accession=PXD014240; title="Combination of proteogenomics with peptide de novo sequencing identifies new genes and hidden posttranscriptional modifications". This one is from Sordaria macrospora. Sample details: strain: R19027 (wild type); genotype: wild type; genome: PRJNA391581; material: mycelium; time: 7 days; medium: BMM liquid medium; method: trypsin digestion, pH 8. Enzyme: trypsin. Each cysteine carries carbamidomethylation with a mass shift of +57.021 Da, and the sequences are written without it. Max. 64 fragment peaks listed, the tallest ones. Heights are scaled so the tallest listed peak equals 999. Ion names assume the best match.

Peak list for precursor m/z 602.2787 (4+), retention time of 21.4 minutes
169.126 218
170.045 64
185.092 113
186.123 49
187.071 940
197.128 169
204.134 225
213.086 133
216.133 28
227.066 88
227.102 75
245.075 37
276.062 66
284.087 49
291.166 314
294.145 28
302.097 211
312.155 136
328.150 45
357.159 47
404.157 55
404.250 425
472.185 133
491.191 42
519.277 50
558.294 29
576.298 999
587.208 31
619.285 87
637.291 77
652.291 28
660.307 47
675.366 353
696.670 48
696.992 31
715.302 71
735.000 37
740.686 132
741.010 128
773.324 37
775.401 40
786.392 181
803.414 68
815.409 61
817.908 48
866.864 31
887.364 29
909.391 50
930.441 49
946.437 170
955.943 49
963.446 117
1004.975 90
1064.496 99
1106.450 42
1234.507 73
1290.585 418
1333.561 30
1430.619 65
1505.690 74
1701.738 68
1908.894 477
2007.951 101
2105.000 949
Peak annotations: 204.134 [y2 +GK], 291.166 [y3 +S], 404.250 [y4 +L], 519.277 [y5 +D], 576.298 [y6 +G], 675.366 [y7 +V], 803.414 [y8 +Q], 963.446 [y9 +C], 1064.496 [y10 +T], 1290.585 [y12 +PE], 1908.894 [y17], 2007.951 [y18 +V], 2105.000 [y19 +P], 740.686 [y20^3 +D], 187.071 [b2 +GE], 302.097 [b3 +D], 735.000 [b20^3], 186.123 [y2-18], 558.294 [y6-18], 786.392 [y8-17], 946.437 [y9-17], 637.291 [y12-17^2], 284.087 [b3-18], 185.092 [DP-28 internal], 197.128 [PV internal], 213.086 [DP internal], 216.133 [KS internal], 227.066 [ED-18 internal], 227.102 [PE internal], 245.075 [ED internal], 276.062 [CD internal], 312.155 [DPV internal], 328.150 [PET internal], 357.159 [PVC internal], 404.157 [CDK internal], 472.185 [DPVC internal], 491.191 [CDKS internal]
Match: GEDPVCDKSKPETCQVGDLSGK
Confidence: 99%
Modifications: only the fixed ones
Precursor mass error: +0.7 ppm
Bond coverage: 14 of 21
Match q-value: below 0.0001
Precursor neutral mass: 2405.086 Da